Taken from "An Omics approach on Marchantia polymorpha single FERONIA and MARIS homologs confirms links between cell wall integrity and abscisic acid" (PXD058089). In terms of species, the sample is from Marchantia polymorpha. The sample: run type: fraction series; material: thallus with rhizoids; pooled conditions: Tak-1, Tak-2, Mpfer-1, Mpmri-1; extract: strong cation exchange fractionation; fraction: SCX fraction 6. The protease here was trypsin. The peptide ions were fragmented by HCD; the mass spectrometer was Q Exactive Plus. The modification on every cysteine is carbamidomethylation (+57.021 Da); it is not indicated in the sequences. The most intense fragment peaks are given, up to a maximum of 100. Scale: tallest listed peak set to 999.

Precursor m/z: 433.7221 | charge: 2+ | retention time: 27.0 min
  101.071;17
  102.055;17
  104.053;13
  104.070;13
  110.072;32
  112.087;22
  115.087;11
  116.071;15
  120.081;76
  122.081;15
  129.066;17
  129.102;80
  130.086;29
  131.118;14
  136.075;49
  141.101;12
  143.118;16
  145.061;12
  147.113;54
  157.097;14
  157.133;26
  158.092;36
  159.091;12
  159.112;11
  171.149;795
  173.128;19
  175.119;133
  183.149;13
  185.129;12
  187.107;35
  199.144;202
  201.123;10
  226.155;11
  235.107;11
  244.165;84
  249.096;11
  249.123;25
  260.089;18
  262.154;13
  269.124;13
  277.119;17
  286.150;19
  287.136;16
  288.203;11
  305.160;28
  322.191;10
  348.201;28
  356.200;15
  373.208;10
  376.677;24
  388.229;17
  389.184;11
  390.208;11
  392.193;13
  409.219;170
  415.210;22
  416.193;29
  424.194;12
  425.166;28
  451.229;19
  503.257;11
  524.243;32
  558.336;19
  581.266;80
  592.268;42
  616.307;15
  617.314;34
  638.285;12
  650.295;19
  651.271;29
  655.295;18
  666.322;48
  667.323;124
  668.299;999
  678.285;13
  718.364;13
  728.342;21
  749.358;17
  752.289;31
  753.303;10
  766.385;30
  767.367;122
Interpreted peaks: 175.119 is y1+ +R, 322.191 is y2+ +F, 409.219 is y3+ +S, 524.243 is y4+ +D, 581.266 is y5+ +G, 668.299 is y6+ +S, 767.367 is y7+ +V, 199.144 is b2+ +VV, 158.092 is y1-NH3+, 305.160 is y2-NH3+, 392.193 is y3-NH3+, 650.295 is y6-H2O+, 651.271 is y6-NH3+, 749.358 is y7-H2O+, 171.149 is a2+, 145.061 is int SG, 159.112 is int VS-CO, 187.107 is int VS, 235.107 is int SF, 260.089 is int SGD, 112.087 is imm. R-NH3, 120.081 is imm. F
Top hit: VVSGDSFR
ID confidence: 0.99
Modified residues: none
Theoretical neutral mass: 865.4294 Da
Error: +0.3 ppm
Source protein: MI domain-containing protein (AXG93_960s1220, A0A176VG49)
Location: 745-752
Observed mass: 865.430 Da
Residues whose order the peaks leave open: none